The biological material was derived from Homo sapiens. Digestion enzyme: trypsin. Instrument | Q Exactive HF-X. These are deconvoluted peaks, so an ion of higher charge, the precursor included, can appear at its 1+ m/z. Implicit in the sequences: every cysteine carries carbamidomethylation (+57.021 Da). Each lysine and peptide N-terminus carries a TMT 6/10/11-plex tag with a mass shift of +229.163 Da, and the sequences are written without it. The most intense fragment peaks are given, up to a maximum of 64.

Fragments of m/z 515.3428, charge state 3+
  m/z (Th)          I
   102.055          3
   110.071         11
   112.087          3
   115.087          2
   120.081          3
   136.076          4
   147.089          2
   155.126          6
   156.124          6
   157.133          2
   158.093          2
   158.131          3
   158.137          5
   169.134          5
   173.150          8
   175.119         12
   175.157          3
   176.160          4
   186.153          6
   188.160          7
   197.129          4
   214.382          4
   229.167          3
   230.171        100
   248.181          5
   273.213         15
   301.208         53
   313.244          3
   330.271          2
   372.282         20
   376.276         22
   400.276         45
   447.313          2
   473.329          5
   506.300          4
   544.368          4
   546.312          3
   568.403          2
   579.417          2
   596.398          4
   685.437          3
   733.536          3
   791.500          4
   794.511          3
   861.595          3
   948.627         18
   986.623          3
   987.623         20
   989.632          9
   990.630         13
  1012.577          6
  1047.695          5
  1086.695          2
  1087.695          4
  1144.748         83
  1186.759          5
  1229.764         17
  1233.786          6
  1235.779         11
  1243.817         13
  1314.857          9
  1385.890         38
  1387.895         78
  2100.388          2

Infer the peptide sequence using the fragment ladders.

At charge 3+, a precursor m/z of 515.3428 gives a neutral mass of 1543.007 Da.

y ladder, starting at 19.018 for water plus a proton, read from the C-terminus:
y1 376.276: +357.258 = K(+229.16)
y2 733.536: +357.260 = K(+229.16)
y3 861.595: +128.059 = Q
y4 948.627: +87.032 = S
y5 1047.695: +99.068 = V
y6 1144.748: +97.053 = P
y7 1243.817: +99.069 = V
What is left from the last y ion to MH+: 300.20 = A with the terminal +229.16

b ladder, starting at 1.007 for a proton, read from the N-terminus:
b1 301.208: +300.201 = A with the terminal +229.16
b2 400.276: +99.068 = V
b4 596.398: +196.122 = a gap, perhaps P + V

This spectrum was matched to AVPVSQKK, which has a computed mass of 1543.007 Da.

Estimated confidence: very high, 99%
Identified fragments:
y1: 376.276
y2: 733.536
y3: 861.595
y4: 948.627
y5: 1047.695
y6: 1144.748
y7: 1243.817
b1: 301.208
b2: 400.276
b4: 596.398
a1: 273.213
a2: 372.282
a4: 568.403
cleaved tag: 230.171